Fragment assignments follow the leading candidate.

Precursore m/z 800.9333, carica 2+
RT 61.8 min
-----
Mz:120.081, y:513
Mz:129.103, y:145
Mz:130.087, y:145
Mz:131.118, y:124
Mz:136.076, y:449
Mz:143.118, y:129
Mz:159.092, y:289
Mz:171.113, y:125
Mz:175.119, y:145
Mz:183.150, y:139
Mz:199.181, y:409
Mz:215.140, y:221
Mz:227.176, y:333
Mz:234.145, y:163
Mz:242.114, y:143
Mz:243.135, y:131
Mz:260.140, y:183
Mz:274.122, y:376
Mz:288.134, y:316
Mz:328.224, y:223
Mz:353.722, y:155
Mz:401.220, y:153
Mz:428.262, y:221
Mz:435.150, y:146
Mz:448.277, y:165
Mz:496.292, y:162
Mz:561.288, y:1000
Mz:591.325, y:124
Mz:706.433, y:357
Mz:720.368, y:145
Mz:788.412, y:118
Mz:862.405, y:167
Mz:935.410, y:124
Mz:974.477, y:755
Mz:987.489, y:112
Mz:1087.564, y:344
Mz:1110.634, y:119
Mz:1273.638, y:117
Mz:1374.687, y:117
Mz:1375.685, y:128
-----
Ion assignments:
561.288 → y5
788.412 → y7 +NI
974.477 → y9 +GE
1087.564 → y10 +L
1273.638 → y11 +W
1374.687 → y12 +T
227.176 → b2 +LI
328.224 → b3 +T
129.103 → y1-H2O
130.087 → y1-NH3
496.292 → b4-H2O
199.181 → a2
143.118 → int. LG-CO
171.113 → int. LG
215.140 → int. IT
260.140 → int. TW-CO
288.134 → int. TW
401.220 → int. ITW
159.092 → imm W
1375.685 → y12 M+1
Candidates, best first:
#1 LITWLGENIPTSEK [0.90]
Mods: none | Formula: C73H117N17O23 | Calculated monoisotopic mass: 1599.8508 Da | Intensity explained: 57% | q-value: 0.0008 | Observed mass: 1599.852 Da | Residues whose order the peaks leave open: G6-E7, N8-I9, P10-K14

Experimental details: Species sampled: Actinia fragacea. Sample conditions: extract: SDT buffer protein extract, trypsin digest. Proteins were cut into peptides with trypsin. The measurements used Q Exactive HF as the mass spectrometer and HCD for fragmentation.